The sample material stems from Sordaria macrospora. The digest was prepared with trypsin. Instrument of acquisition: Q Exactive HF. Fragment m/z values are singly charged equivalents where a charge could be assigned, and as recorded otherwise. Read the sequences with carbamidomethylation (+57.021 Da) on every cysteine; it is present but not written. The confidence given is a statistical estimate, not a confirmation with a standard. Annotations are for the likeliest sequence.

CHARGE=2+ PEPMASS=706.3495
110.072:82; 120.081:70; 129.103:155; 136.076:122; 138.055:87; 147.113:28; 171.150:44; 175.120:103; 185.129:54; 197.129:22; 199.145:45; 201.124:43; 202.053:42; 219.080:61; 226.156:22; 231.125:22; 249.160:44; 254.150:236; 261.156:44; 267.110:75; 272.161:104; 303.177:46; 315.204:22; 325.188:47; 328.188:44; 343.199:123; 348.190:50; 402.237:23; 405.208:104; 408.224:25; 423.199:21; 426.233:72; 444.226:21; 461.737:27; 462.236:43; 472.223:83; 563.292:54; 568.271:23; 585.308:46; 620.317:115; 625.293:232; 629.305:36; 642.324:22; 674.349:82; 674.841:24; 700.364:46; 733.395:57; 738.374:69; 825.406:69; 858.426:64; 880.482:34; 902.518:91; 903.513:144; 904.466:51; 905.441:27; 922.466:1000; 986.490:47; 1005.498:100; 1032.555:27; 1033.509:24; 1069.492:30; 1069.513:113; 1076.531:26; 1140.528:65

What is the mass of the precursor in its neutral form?
By the relation M = (m/z − 1.00728) × 2, M is 1410.684 Da.

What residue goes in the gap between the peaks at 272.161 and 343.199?
Between the peaks lies a gap of 71.038, matching alanine (A), for which the residue mass is 71.037.

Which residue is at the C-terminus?
Lysine, K.

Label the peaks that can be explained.
y1 +K = 147.113 | y2 +N = 261.156 | y3 +S = 348.190 | y4 +G = 405.208 | y5 +Y = 568.271 | y6 +G = 625.293 | y7 +I = 738.374 | y8 +S = 825.406 | y9 +P = 922.466 | y9++ = 461.737 | y10 +M(+15.99) = 1069.492 | y11 +A = 1140.528 | b3 +GTL = 272.161 | b4 +A = 343.199 | y1-H2O = 129.103 | y9-H2O = 904.466 | y9-NH3 = 905.441 | y10-CH4SO = 1005.498 | y11-CH4SO = 1076.531 | b3-H2O = 254.150 | b4-H2O = 325.188 | b5-CH4SO = 426.233 | b5-H2O = 472.223 | a4 = 315.204 | precursor-CH4SO++ = 674.349 | int. LA = 185.129 | int. SI = 201.124 | int. AM(+15.99) = 219.080 | Y immonium = 136.076

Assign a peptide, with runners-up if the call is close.
GTLAM(+15.99)PSIGYGSNK [0.99]